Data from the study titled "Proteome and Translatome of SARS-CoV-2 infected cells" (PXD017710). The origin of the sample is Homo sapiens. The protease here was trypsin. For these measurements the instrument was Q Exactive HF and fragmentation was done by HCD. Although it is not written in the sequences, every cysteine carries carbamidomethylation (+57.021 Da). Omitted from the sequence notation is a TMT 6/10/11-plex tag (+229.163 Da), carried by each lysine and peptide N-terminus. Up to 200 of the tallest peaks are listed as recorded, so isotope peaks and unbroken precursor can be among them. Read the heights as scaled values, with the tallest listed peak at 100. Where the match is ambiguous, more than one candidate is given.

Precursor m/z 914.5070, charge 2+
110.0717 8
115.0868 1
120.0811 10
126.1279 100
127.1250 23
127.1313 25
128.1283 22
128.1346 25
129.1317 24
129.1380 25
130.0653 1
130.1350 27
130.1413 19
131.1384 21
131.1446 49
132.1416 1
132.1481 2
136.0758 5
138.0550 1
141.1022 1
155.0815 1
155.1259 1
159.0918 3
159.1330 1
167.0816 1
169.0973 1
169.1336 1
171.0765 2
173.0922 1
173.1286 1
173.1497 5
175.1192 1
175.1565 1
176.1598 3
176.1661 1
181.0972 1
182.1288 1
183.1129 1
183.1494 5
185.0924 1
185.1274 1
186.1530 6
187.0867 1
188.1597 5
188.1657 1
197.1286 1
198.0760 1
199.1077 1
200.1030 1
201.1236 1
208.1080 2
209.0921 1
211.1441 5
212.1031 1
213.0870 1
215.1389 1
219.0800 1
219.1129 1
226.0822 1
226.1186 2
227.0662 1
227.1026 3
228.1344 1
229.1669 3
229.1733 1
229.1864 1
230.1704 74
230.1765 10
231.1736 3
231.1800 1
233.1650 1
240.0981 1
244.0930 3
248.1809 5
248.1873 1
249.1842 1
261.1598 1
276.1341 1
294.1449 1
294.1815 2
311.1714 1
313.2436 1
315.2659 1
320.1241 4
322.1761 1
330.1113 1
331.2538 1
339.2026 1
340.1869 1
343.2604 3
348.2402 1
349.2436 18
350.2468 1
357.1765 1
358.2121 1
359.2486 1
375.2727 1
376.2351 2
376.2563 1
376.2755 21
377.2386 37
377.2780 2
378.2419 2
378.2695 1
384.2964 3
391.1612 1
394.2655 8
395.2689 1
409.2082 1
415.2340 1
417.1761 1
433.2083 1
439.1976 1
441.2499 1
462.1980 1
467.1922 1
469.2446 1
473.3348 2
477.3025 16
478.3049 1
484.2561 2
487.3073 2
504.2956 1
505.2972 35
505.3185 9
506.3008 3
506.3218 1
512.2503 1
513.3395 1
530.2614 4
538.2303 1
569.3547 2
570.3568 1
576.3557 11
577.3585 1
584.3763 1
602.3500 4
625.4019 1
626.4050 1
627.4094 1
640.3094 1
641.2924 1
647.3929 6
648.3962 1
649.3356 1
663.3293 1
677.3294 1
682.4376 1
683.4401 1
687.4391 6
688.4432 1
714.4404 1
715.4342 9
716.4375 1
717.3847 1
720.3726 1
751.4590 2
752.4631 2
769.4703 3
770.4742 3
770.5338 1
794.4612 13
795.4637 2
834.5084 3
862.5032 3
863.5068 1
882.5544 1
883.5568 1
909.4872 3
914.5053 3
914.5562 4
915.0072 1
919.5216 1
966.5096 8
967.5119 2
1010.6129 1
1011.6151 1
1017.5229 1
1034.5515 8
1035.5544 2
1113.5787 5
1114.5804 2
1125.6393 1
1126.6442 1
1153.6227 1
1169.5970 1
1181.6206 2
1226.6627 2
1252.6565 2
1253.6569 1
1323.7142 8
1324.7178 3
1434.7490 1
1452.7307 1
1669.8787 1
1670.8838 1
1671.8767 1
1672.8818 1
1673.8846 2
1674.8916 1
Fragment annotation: 376.2755: y_1 +K, 505.3185: y_2 +E, 576.3557: y_3 +A, 647.3929: y_4 +A, 794.4612: y_5 +F, 909.4872: y_6 +D, 966.5096: y_7 +G, 1113.5787: y_8 +F, 1226.6627: y_9 +L, 377.2386: b_1 +F, 505.2972: b_2 +Q, 602.3500: b_3 +P, 715.4342: b_4 +L, 862.5032: b_5 +F, 919.5216: b_6 +G, 1034.5515: b_7 +D, 1181.6206: b_8 +F, 1252.6565: b_9 +A, 1452.7307: b_11 +AE, 359.2486: y_1-NH3, 487.3073: y_2-H2O, 717.3847: y_11-H2O++, 1017.5229: b_7-NH3, 349.2436: a_1, 477.3025: a_2, 687.4391: a_4, 834.5084: a_5, 1153.6227: a_8, 914.5053: parent++, 183.1494: int. PL-CO, 211.1441: int. PL, 219.1129: int. FA, 226.1186: int. QP, 233.1650: int. LF-CO, 261.1598: int. LF, 320.1241: int. FGD, 339.2026: int. QPL, 358.2121: int. PLF, 391.1612: int. GDFA, 415.2340: int. PLFG, 433.2083: int. LFGD, 467.1922: int. FGDF, 530.2614: int. PLFGD, 677.3294: int. PLFGDF, 120.0811: imm F, 230.1704: intact tag, 126.1279: tag reporter, 127.1250: tag reporter, 127.1313: tag reporter, 128.1283: tag reporter, 128.1346: tag reporter, 129.1317: tag reporter, 129.1380: tag reporter, 130.1350: tag reporter, 130.1413: tag reporter, 131.1384: tag reporter, 131.1446: tag reporter, 132.1416: tag reporter iso1, 132.1481: tag reporter iso1, 231.1736: intact tag iso1, 350.2468: a_1 iso1, 377.2780: y_1 iso1, 378.2419: b_1 iso1, 478.3049: a_2 iso1, 506.3008: b_2 iso1, 506.3218: y_2 iso1, 577.3585: y_3 iso1, 648.3962: y_4 iso1, 688.4432: a_4 iso1, 716.4375: b_4 iso1, 795.4637: y_5 iso1, 863.5068: b_5 iso1, 915.0072: parent++ iso1, 967.5119: y_7 iso1, 1035.5544: b_7 iso1, 1114.5804: y_8 iso1, 1253.6569: b_9 iso1
Proposed peptide: FQPLFGDFAAEK, 99%
Modified residues: only the fixed ones; Monoisotopic mass: 1826.9973 Da; Mass error: +1.2 ppm; Cleavages seen: 11 of 11; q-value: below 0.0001; Protein match: Ribosome biogenesis regulatory protein homolog (RRS1, Q15050); Residues whose order the peaks leave open: none